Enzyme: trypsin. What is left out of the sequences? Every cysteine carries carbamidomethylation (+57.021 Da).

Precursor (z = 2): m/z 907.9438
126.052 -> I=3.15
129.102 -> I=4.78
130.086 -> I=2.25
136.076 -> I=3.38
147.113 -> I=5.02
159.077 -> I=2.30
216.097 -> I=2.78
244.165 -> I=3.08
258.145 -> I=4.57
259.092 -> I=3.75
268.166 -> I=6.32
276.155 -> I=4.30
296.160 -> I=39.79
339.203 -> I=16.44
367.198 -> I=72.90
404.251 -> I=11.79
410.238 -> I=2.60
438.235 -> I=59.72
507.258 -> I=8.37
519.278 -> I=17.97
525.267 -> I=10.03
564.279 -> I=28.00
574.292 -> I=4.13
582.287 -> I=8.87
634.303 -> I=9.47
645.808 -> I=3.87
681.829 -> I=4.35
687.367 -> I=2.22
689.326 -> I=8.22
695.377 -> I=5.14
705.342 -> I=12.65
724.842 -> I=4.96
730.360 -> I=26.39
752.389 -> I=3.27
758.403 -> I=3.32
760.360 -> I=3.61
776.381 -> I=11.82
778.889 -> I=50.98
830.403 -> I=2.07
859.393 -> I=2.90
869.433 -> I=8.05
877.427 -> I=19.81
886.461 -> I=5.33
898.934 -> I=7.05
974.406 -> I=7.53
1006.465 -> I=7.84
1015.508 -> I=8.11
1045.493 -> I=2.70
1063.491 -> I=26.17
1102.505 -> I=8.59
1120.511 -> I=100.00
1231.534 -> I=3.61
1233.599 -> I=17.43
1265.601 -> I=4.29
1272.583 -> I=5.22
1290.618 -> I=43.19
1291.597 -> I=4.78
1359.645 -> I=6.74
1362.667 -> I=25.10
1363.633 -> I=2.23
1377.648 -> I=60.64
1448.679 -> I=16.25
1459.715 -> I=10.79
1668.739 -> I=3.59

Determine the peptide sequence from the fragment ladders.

For precursor m/z 907.9438 and charge 2+: neutral mass 1813.873 Da.

y ions read from the C-terminal end; the starting point is water plus a proton (19.018):
y1 147.113: +128.095 = K
y2 276.155: +129.042 = E
y3 404.251: +128.096 = K
y4 519.278: +115.027 = D
y5 634.303: +115.025 = D
y6 705.342: +71.039 = A
y7 776.381: +71.039 = A
y8 877.427: +101.046 = T
y9 1006.465: +129.038 = E
y10 1063.491: +57.026 = G
y11 1120.511: +57.020 = G
y12 1233.599: +113.088 = L/I
y13 1290.618: +57.019 = G
y14 1377.648: +87.030 = S
y15 1448.679: +71.031 = A
Subtract the last y ion from the whole peptide (MH+): 366.20 = unidentified residues

b series, reading in from the N-terminus, initial value a proton (1.007):
b? 296.160: +295.153 = unidentified residues
b? 367.198: +71.038 = A
b? 438.235: +71.037 = A
b? 525.267: +87.032 = S
b? 582.287: +57.020 = G
b? 695.377: +113.090 = L/I
b? 752.389: +57.012 = G

These singly charged ions give only part of the sequence: [295.153 Da]AASGLGGETAADDKEK. L stands for leucine or isoleucine, which have the same mass.

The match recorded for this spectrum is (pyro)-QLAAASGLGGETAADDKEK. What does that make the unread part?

Gap 295.153 -> (pyro)-QLA (295.153)
Calculated mass 1813.869 Da; observed 1813.873 Da.

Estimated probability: 0.99
Marked peaks:
1120.51: y11
367.20: b4
1377.65: y14
438.24: b5
1290.62: y13
296.16: b3
564.28: b7-H2O
1063.49: y10
877.43: y8
519.28: y4
1233.60: y12
339.20: a4
1448.68: y15
705.34: y6
776.38: y7
404.25: y3
525.27: b6
634.30: y5
582.29: b7
1102.51: y11-H2O
507.26: b6-H2O
689.33: y14^2+
1006.47: y9
898.93: precursor-H2O^2+
1359.65: y14-H2O
268.17: a3
695.38: b8
147.11: y1
724.84: y15^2+
129.10: y1-H2O
258.15: y2-H2O
276.16: y2
645.81: y13^2+
760.36: y16^2+
752.39: b9
216.10: int(ASG)
410.24: a5
159.08: int(AS)
130.09: y1-NH3